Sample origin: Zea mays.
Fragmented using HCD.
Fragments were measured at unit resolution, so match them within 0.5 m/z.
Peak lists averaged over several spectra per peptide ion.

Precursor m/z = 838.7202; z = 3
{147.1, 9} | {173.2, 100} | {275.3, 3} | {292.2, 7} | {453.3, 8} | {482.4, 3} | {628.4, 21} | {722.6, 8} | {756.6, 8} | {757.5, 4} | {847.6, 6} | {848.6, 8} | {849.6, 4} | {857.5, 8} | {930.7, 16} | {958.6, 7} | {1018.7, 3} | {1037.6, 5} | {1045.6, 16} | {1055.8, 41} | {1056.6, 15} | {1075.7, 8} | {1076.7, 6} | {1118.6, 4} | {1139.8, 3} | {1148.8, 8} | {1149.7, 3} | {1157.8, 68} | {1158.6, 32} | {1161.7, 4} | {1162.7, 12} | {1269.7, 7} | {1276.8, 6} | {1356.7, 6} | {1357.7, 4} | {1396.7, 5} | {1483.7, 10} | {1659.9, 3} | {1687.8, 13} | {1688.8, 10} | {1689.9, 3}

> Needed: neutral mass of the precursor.
Result 2513.139 Da; calc: (m/z − 1.00728) × 3.

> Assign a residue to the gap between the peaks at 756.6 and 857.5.
The distance between the peaks is 100.9, which fits the residue mass of threonine (T), 101.0.

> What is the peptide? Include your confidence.
SLGFSYDWDREISTTEPGYYK
ID confidence: firm

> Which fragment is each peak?
y1 at 147.1, a2 at 173.2, y2-H2O at 292.2, y12++ at 722.6, y6 at 756.6, y6 13C at 757.5, y7 at 857.5, y15++ at 930.7, y8 at 958.6, y9 at 1045.6, y17++ at 1055.8, y19-H2O++ at 1148.8, y19++ at 1157.8, y11-H2O at 1269.7, b11 at 1356.7, b11 13C at 1357.7

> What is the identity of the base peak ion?
The ion a2 gives the peak at m/z 173.2; it corresponds to the first 2 residues (SL), charge 1+, minus CO.

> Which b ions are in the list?
b11.

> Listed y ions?
y1, y6, y7, y8, y9, y12, y15, y17 and y19.